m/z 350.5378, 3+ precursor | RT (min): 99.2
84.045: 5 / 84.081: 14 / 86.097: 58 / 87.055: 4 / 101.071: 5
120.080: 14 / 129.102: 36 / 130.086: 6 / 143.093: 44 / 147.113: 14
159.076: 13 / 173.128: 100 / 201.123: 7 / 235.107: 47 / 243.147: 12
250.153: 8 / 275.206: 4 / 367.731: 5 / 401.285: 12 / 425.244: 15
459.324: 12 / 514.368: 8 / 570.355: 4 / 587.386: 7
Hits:
1) SLDFQALKK [99%]
Modified residues: none | Calculated monoisotopic mass: 1048.5917 Da | Precursor mass error: -0.1 ppm | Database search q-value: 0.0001 | Protein: Catalase-peroxidase (katG, Q88GQ0) | Taxon: Pseudomonas putida | Residues the ladder does not order: S1-L2, A6-L7
Peak assignments:
* 147.113 = y1+
* 275.206 = y2+
* 459.324 = y4+
* 587.386 = y5+
* 367.731 = y6++
* 425.244 = y7++
* 201.123 = b2+
* 129.102 = y1-H2O+
* 130.086 = y1-NH3+
* 570.355 = y5-NH3+
* 173.128 = a2+
* 84.045 = imm(Q-NH3)
* 84.081 = imm(K-NH3)
* 86.097 = imm(L/I)
* 101.071 = imm(Q)
* 120.080 = imm(F)

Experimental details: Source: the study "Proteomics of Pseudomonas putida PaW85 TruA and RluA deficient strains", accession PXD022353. The material is from Pseudomonas putida KT2440. Conditions of this sample: strain: PaW85 (KT2440 isogenic); material: whole cells; genotype: rluA deletion; medium: M9 glucose + casamino acids; time: mid-log phase. Protease: trypsin. Measurements were performed with LTQ Orbitrap XL as the instrument.